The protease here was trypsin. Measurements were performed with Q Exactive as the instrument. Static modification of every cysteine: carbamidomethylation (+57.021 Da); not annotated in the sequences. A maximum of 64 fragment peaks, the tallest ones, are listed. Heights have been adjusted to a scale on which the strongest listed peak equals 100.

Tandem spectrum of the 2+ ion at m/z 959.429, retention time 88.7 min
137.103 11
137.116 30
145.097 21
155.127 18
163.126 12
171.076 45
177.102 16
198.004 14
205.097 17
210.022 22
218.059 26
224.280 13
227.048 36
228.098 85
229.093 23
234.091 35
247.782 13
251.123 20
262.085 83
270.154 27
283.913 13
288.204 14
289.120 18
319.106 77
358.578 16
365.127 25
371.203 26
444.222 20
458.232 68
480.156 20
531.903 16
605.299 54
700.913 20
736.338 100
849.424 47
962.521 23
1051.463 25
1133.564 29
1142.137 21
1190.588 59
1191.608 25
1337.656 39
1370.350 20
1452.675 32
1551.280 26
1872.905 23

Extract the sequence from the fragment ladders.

The neutral mass of the precursor (m/z 959.429, 2+) is 1916.843 Da.

With water plus a proton (19.018) as the starting point, the y ladder from the C-terminus reads:
y1 155.127: +136.109 = K(+8.01)
y2 270.154: +115.027 = D
y3 371.203: +101.049 = T
y4 458.232: +87.029 = S
y5 605.299: +147.067 = F
y6 736.338: +131.039 = M
y7 849.424: +113.086 = L/I
y8 962.521: +113.097 = L/I
y? 1190.588: +228.067 = tentatively N + N
y? 1337.656: +147.068 = F
y? 1452.675: +115.019 = D
Step from the last y ion to MH+: 465.18 = residues left unassigned

b ions, from the N-terminus, starting at a proton (1.007):
b2 262.085: +261.078 = perhaps C(+57.02) + T, or M(+15.99) + N (order unknown)
b3 319.106: +57.021 = G

b 319.106 plus y 1452.675 differs from the neutral mass plus two protons by 147.08 = F

Partial sequence: [261.078]GFDF[228.067]LLMFSTDK[Label:13C(6)15N(2)]. I and L are not distinguished.

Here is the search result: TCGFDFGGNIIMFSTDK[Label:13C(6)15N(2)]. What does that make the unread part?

261.078 Da is TC[Carbamidomethyl], whose residues add up to 261.078.
228.067 Da is GGN, whose residues add up to 228.086.
Whole peptide: calculated 1916.853 Da, measured 1916.843.

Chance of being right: 0.99
Assignments:
ion	m/z
y6	736.34
b2	262.09
b3	319.11
y4	458.23
y11	1190.59
y5	605.30
y7	849.42
y12	1337.66
a2	234.09
y13	1452.68
y1-H2O	137.12
y10	1133.56
y2	270.15
y3	371.20
CG internal	218.06
CGF internal	365.13
y8	962.52
GGN internal	229.09
CGFD internal	480.16
y1	155.13
GF internal	205.10
GF-CO internal	177.10